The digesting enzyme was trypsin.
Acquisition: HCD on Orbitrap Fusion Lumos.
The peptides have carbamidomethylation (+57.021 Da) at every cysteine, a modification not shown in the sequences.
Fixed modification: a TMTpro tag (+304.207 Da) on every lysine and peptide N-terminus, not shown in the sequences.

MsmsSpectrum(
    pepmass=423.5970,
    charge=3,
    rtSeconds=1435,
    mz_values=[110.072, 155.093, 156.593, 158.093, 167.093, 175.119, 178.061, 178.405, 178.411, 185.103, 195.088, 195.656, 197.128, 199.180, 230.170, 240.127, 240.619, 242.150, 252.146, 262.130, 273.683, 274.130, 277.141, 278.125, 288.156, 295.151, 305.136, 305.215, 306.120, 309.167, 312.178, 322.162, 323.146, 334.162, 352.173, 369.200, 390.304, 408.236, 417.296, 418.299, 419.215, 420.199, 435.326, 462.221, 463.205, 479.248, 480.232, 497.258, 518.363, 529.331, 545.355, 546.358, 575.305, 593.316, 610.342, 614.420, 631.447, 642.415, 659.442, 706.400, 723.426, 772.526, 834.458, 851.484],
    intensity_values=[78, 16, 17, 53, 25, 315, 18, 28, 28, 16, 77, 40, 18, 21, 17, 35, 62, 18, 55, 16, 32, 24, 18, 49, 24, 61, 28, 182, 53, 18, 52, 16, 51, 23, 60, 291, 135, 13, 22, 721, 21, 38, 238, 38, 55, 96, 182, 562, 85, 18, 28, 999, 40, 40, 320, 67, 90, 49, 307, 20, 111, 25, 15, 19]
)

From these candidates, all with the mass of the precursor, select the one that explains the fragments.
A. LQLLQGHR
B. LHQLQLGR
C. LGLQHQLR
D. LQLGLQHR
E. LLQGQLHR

Candidate A, LQLLQGHR. The matched b and y ions number 13 for A, 3 for B, 3 for C, 9 for D and 7 for E.

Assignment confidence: firm
Explained peaks: 175.119 y1, 312.178 y2, 156.593 y2²⁺, 369.200 y3, 185.103 y3²⁺, 497.258 y4, 610.342 y5, 723.426 y6, 851.484 y7, 418.299 b1, 546.358 b2, 659.442 b3, 772.526 b4, 158.093 y1-NH3, 295.151 y2-NH3, 352.173 y3-NH3, 479.248 y4-H2O, 480.232 y4-NH3, 240.619 y4-NH3²⁺, 593.316 y5-NH3, 706.400 y6-NH3, 834.458 y7-NH3, 529.331 b2-NH3, 642.415 b3-NH3, 390.304 a1, 518.363 a2, 631.447 a3, 167.093 int. GH-CO, 195.088 int. GH, 242.150 int. QL, 323.146 int. QGH, 110.072 immonium H, 305.215 whole tag